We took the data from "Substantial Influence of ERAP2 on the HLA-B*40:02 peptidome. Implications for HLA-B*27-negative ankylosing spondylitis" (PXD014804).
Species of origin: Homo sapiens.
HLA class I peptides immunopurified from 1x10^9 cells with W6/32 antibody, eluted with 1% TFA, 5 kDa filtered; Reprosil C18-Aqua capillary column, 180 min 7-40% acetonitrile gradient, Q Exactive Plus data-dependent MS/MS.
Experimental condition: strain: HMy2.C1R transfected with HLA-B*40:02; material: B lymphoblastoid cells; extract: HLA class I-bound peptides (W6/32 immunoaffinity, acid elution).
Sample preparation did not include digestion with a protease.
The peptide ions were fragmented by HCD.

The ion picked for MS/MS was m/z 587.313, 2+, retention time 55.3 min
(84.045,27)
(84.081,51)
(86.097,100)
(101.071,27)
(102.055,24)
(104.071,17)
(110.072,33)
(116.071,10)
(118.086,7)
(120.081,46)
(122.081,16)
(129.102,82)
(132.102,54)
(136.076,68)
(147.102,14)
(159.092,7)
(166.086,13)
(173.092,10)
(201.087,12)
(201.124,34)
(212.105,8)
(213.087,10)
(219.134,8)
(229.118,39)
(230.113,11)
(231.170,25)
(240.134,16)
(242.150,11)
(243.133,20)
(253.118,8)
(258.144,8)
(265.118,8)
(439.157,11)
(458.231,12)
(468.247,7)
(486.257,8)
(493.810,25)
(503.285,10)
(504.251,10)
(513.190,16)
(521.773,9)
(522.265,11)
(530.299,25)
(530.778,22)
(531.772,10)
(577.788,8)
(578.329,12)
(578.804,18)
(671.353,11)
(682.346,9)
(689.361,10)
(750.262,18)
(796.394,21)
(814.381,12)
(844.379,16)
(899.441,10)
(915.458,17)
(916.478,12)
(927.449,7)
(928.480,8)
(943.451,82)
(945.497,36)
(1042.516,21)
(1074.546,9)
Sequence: KENLWKENL [probable]
Explained intensity: 33%; Backbone bonds with an ion: 5 of 8; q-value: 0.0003; From protein: Intersectin-2 (ITSN2, Q9NZM3); Position in protein: 700-708; Taxon: Homo sapiens; Order taken from the database: K1-E2, N3-L4, K6-E7
What each peak is: {"86.097": "immonium L/I", "132.102": "y1+", "84.081": "immonium K-NH3", "229.118": "y2-NH3+", "84.045": "immonium E-H2O", "102.055": "immonium E", "1042.516": "b8+", "578.804": "p-NH3++", "240.134": "b2-H2O+", "916.478": "y7+", "671.353": "b5+", "503.285": "y4+", "689.361": "y5+", "521.773": "b8++", "928.480": "b7+", "486.257": "y4-NH3+", "258.144": "b2+", "468.247": "b4-NH3+", "159.092": "immonium W"}